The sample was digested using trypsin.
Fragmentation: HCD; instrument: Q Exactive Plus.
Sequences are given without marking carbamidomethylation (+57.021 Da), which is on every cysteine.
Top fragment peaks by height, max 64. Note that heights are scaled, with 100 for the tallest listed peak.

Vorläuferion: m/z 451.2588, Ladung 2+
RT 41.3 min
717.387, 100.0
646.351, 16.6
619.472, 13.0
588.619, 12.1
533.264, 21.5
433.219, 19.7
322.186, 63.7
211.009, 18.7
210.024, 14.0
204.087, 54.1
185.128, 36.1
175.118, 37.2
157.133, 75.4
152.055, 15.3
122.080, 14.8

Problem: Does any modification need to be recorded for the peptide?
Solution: No modification to report.

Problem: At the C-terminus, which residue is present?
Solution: The residue is arginine (R).

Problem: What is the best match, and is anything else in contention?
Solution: AIAIADTAR (confidence 0.99)

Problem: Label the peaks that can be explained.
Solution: 157.133 [a2]; 175.118 [y1]; 185.128 [b2]; 533.264 [y5]; 646.351 [y6]; 717.387 [y7]

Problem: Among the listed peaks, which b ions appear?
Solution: b2.

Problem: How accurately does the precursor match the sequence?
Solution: theoretical_mz=451.2587; error=+0.2 ppm.

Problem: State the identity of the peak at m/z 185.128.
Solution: m/z 185.128 is labelled b2, which refers to the first 2 residues (AI), charge 1+.